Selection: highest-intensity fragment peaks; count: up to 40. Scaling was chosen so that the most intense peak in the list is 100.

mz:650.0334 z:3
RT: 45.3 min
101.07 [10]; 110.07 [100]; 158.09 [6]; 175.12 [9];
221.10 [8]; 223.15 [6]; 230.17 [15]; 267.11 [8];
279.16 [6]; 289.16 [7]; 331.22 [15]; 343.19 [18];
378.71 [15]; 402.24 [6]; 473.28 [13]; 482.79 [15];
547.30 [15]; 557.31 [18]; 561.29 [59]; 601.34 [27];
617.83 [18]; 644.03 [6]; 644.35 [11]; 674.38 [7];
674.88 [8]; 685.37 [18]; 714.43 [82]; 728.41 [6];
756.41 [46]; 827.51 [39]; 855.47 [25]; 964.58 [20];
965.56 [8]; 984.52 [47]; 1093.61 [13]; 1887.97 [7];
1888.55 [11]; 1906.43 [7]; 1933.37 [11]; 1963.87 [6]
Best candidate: (tmt)-TPEQAVEHILQALGGR
Assignment confidence: 99%
Elemental formula: C82[13C]4H143N24[15N]O26 | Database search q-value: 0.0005 | Stretches of unproven order: P2-E3
Identified fragments:
101.07 immonium Q
110.07 immonium H
158.09 y1-NH3+
175.12 y1+
230.17 cleaved tag
267.11 int(EH)
289.16 y3+
331.22 b1+
402.24 y4+
473.28 y5+
482.79 y9++
547.30 y10++
557.31 b3+
561.29 b8++
601.34 y6+
617.83 b9++
644.03 precursor-H2O+++
644.35 precursor-NH3+++
674.38 b10++
674.88 b10++ 13C
685.37 b4+
714.43 y7+
728.41 a5+
756.41 b5+
827.51 y8+
855.47 b6+
964.58 y9+
984.52 b7+
1093.61 y10+

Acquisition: A single TMT-labelled proteomics run of an Erwinia sample, apparently testing acquisition settings (Top10 HCD, isolation width 2, stepped collision energy 45, 60 min gradient). Enzyme: trypsin. Fragmentation technique: HCD.